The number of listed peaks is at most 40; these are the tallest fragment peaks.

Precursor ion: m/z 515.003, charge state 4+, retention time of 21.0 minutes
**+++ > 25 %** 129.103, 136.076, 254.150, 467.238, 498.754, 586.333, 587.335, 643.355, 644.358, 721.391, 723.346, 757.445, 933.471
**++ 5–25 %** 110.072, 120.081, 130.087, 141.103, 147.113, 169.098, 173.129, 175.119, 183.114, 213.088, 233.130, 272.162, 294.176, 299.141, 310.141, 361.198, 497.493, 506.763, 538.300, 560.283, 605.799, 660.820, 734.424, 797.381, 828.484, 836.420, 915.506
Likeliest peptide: APYYNKPSQDGLYEHFK
ID confidence: probable, 90%
Alternatives: none in contention
Molecular formula: C96H133N23O28
Calculated mass: 2055.9690 Da
Matched intensity: 29%
Bond coverage: 7 of 16
From protein: 4-hydroxy-tetrahydrodipicolinate synthase (dapA, A0A1M6B6J5)
Precursor neutral mass: 2055.983 Da
Specificity: one end was not made by the enzyme
Ion assignments:
147.113 y1+
294.176 y2+
560.283 y4+
723.346 y5+
836.420 y6+
660.820 y11++
169.098 b2+
129.103 y1-H2O+
130.087 y1-NH3+
141.103 a2+
110.072 imm(H)
120.081 imm(F)
136.076 imm(Y)

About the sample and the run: Sample origin: Desulfofundulus sp. TPOSR. The sample: strain: TPOSR (DSM 110707); genome: GCF_011393055.1; material: cells; treatment: lactate (20 mM) as electron donor; time: mid-exponential phase. Enzyme used for proteolysis: trypsin. Measured on Orbitrap Exploris 480 (HCD).